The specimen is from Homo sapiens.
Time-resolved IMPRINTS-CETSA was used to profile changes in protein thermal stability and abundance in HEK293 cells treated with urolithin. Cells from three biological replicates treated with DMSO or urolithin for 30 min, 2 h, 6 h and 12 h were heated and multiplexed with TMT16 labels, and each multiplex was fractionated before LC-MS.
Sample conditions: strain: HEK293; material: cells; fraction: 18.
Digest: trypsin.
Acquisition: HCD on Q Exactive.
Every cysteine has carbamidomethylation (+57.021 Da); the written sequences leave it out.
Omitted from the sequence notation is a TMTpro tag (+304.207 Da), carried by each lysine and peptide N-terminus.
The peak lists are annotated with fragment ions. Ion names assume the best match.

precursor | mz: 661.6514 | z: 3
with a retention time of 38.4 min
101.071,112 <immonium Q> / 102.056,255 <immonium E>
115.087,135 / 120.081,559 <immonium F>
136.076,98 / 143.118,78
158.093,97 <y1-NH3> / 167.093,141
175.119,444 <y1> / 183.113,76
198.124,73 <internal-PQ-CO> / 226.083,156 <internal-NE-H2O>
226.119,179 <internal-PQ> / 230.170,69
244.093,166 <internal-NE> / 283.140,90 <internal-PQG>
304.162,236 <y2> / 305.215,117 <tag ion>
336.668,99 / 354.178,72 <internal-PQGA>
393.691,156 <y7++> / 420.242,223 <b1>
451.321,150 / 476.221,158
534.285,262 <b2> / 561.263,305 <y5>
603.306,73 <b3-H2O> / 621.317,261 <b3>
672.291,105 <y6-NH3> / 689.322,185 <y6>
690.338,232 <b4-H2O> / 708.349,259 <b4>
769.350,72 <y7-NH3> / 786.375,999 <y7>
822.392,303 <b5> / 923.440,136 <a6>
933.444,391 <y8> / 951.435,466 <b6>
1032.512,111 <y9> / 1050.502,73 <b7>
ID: DNSSNEVFPQGAEER, probability 99%
Mods: only the fixed ones | Mass error: +1.1 ppm | Backbone bonds with an ion: 12 of 14 | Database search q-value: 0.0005 | From protein: Vezatin (VEZT, Q9HBM0) | Protein positions: 675-689